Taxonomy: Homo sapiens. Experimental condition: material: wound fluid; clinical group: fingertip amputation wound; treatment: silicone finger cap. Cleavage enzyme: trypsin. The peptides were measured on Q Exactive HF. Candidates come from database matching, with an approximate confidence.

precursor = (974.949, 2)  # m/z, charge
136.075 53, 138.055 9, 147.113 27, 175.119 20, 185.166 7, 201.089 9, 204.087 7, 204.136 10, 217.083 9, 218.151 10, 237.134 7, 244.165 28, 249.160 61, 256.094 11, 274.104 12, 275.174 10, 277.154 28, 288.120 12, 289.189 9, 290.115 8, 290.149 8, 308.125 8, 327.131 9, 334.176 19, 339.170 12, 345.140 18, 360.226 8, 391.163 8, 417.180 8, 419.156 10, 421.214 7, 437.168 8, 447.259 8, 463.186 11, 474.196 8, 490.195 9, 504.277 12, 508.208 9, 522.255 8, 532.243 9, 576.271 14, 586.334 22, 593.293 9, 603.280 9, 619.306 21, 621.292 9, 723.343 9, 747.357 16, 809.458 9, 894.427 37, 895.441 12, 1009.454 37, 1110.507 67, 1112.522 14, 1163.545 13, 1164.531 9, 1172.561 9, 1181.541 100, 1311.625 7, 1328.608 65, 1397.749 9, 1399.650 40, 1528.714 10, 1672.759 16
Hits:
- LYGSEAFATDFQD[Carbamidomethyl]SAAAK | moderate
Precursor neutral mass: 1947.883 Da
Marked peaks:
136.075 53 Imm-Y, 138.055 9 n/a, 147.113 27 y1, 175.119 20 n/a, 185.166 7 n/a, 201.089 9 int(EA), 204.087 7 n/a, 204.136 10 n/a, 217.083 9 int(SE), 218.151 10 y2, 237.134 7 n/a, 244.165 28 n/a, 249.160 61 a2, 256.094 11 int(GSE-H2O), 274.104 12 int(GSE), 275.174 10 n/a, 277.154 28 b2, 288.120 12 int(SEA), 289.189 9 y3, 290.115 8 int(YGS-H2O), 290.149 8 int(AFA), 308.125 8 int(YGS), 327.131 9 n/a, 334.176 19 b3, 339.170 12 n/a, 345.140 18 int(GSEA), 360.226 8 y4, 391.163 8 int(DFQ), 417.180 8 n/a, 419.156 10 n/a, 421.214 7 b4, 437.168 8 int(YGSE), 447.259 8 y5, 463.186 11 n/a, 474.196 8 n/a, 490.195 9 n/a, 504.277 12 n/a, 508.208 9 n/a, 522.255 8 n/a, 532.243 9 b5-H2O, 576.271 14 n/a, 586.334 22 n/a, 593.293 9 a6, 603.280 9 b6-H2O, 619.306 21 y6, 621.292 9 b6, 723.343 9 n/a, 747.357 16 y7, 809.458 9 n/a, 894.427 37 y8, 895.441 12 n/a, 1009.454 37 y9, 1110.507 67 y10, 1112.522 14 n/a, 1163.545 13 y11-H2O, 1164.531 9 y11-NH3, 1172.561 9 n/a, 1181.541 100 y11, 1311.625 7 n/a, 1328.608 65 y12, 1397.749 9 n/a, 1399.650 40 y13, 1528.714 10 y14, 1672.759 16 y16